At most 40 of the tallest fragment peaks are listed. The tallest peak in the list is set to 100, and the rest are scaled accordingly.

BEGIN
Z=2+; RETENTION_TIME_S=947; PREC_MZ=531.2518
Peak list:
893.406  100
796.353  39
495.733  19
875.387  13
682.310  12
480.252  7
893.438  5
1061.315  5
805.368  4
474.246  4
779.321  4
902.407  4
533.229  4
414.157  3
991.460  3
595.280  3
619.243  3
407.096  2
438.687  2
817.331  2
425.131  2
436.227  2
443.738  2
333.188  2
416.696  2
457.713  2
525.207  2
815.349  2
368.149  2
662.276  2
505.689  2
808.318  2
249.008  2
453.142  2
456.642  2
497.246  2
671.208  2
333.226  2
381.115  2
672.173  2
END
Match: APPNSDFTGR
ID confidence: almost certain, 99%
Mods: none
Monoisotopic mass: 1060.4938 Da
Precursor mass error: -4.4 ppm
Bond coverage: 7 of 9
Protein match: Complement component C7 (c7b, A0A8D0AH51)
Position in protein: 136-145
Neutral mass: 1060.489 Da
Annotation: y3 = 333.188 | y4 = 480.252 | y5 = 595.280 | y6 = 682.310 | y7 = 796.353 | y8 = 893.406 | y9++ = 495.733 | y7-NH3 = 779.321 | y8-H2O = 875.387 | internal-PNSD = 414.157 | internal-PNSDFT = 662.276

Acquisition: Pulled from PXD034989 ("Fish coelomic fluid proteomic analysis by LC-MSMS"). The proteins had been digested by trypsin. The spectra were recorded on timsTOF Pro.